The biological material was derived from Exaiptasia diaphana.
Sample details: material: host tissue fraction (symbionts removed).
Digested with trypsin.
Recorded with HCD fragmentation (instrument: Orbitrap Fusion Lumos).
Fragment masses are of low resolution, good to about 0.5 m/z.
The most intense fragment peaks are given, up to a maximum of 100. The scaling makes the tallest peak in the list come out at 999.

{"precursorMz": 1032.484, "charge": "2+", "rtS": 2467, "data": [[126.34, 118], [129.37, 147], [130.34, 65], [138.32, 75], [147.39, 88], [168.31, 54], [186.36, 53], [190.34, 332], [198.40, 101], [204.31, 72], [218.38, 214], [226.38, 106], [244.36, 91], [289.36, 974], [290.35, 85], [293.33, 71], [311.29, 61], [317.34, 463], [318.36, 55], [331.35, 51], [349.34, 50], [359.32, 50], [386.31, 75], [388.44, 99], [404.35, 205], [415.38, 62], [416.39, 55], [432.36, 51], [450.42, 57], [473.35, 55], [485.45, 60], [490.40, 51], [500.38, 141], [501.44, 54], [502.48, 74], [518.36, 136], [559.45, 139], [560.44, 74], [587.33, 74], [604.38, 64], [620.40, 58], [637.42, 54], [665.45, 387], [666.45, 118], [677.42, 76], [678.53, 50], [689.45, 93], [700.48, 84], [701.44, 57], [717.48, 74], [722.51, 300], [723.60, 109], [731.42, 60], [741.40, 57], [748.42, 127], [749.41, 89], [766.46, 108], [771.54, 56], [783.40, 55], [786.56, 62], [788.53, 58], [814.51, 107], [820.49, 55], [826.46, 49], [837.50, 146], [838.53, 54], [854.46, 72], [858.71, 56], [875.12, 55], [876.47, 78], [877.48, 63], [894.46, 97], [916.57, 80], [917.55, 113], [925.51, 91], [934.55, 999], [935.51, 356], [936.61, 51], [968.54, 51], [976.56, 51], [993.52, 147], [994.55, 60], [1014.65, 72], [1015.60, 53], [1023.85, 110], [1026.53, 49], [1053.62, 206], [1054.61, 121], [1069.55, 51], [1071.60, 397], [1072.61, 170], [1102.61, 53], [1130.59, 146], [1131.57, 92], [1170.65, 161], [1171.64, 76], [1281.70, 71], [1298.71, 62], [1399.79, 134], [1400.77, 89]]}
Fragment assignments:
* 934.55 = y9
* 289.36 = a2
* 317.34 = b2
* 1071.60 = y10
* 665.45 = b5
* 935.51 = y9 M+1
* 190.34 = a1
* 722.51 = y7
* 218.38 = y2
* 1053.62 = y10-H2O
* 404.35 = b3
* 1072.61 = y10 M+1
* 1170.65 = y11
* 993.52 = b8
* 837.50 = y8
* 1130.59 = b9
* 500.38 = b4-H2O
* 559.45 = y6
* 518.36 = b4
* 1399.79 = y13
* 748.42 = b6-H2O
* 666.45 = b5 M+1
* 917.55 = y9-NH3
* 1023.85 = precursor-H2O++
* 723.60 = y7 M+1
* 766.46 = b6
* 388.44 = y4
* 894.46 = b7
* 1131.57 = b9 M+1
* 1400.77 = y13 M+1
* 147.39 = y1
* 700.48 = y13++
* 916.57 = y9-H2O
* 876.47 = b7-H2O
* 1171.64 = y11 M+1
* 386.31 = b3-H2O
* 502.48 = y5
* 1281.70 = y12-NH3
* 1298.71 = y12
* 994.55 = b8 M+1
* 485.45 = y5-NH3
* 820.49 = y8-NH3
* 637.42 = a5
* 838.53 = y8 M+1
* 1102.61 = a9
* 976.56 = b8-NH3
* 331.35 = y3
* 490.40 = a4
Leading candidate: (cam)-C(cam)VSNFTQVHPDYGNGIAK
Confidence: 75%
Measured neutral mass: 2062.953 Da